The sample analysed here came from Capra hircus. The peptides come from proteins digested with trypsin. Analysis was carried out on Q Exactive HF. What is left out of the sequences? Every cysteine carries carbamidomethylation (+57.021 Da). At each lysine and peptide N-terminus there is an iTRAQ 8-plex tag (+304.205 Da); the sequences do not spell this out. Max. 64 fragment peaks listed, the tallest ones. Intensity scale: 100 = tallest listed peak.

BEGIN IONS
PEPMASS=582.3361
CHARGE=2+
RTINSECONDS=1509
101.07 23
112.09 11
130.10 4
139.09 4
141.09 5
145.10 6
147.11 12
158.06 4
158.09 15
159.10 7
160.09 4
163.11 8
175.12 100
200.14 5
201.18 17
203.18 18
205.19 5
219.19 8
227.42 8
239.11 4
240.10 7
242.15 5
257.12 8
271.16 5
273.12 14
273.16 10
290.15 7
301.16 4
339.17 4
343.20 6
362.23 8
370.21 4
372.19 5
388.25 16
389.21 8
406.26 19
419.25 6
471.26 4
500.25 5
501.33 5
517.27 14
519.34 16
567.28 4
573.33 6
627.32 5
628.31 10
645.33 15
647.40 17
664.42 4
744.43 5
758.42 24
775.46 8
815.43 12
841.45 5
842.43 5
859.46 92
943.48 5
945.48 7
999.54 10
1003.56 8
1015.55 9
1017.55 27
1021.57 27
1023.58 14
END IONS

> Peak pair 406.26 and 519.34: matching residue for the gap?
The peaks are 113.08 apart, matching leucine or isoleucine (L/I) with residue mass 113.08.

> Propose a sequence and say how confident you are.
TLQQVDR
ID confidence: firm, 99%

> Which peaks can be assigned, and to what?
101.07 is immonium Q, 112.09 is immonium R-NH3, 158.09 is y1-NH3+, 175.12 is y1+, 273.12 is y2-NH3+, 290.15 is y2+, 370.21 is int(LQQ), 372.19 is y3-NH3+, 389.21 is y3+, 406.26 is b1+, 500.25 is y4-NH3+, 501.33 is b2-H2O+, 517.27 is y4+, 519.34 is b2+, 573.33 is prec-H2O++, 627.32 is y5-H2O+, 628.31 is y5-NH3+, 645.33 is y5+, 647.40 is b3+, 758.42 is y6+, 775.46 is b4+

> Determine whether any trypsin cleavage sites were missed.
Zero missed sites.

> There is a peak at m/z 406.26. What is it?
m/z 406.26 is assigned as b1+, that is, the first residue (T), charge 1+.

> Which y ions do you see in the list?
y1, y2, y3, y4, y5 and y6.